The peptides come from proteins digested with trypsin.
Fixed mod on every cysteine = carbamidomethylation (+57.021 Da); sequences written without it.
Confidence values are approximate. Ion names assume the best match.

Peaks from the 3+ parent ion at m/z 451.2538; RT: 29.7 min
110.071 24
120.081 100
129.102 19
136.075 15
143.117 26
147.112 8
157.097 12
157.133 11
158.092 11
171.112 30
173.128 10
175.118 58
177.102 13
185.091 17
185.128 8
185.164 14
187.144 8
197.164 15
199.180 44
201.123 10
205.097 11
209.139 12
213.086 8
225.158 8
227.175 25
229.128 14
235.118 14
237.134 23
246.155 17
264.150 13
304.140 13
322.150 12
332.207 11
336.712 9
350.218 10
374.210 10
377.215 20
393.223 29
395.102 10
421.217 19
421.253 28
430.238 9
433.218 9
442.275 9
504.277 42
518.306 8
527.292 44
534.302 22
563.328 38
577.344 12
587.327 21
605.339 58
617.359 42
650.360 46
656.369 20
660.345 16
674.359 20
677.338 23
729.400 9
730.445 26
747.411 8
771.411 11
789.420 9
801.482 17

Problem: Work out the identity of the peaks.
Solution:
120.08 → imm F
605.34 → b6
175.12 → y1
650.36 → y6
563.33 → y5
171.11 → int(LG)
393.22 → y3
421.25 → int(HVLA)
143.12 → int(LG-CO)
110.07 → imm H
237.13 → int(HV)
534.30 → b5
587.33 → b6-H2O
421.22 → b4
246.16 → y2
185.09 → b2
229.13 → y2-NH3
235.12 → int(PH)
177.10 → int(GF-CO)
304.14 → b3-H2O
157.10 → a2
577.34 → a6
322.15 → b3
209.14 → int(HV-CO)
157.13 → int(LA-CO)
771.41 → b8-H2O
158.09 → y1-NH3
205.10 → int(GF)
374.21 → y7++
173.13 → int(SL-CO)
201.12 → int(SL)
350.22 → int(HVL)
789.42 → b8
433.22 → y4-NH3
729.40 → y7-H2O
518.31 → int(PHVLA)
747.41 → y7
185.13 → int(LA)

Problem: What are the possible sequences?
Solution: SPHVLAPSLGFAR [firm]

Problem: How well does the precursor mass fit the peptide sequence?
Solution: Referenced to the computed m/z of 451.2542, the error is -0.9 ppm.

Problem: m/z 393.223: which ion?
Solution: Assignment for m/z 393.223: y3, i.e. the last 3 residues (FAR), charge 1+.

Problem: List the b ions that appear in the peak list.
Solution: b2, b3, b4, b5, b6 and b8.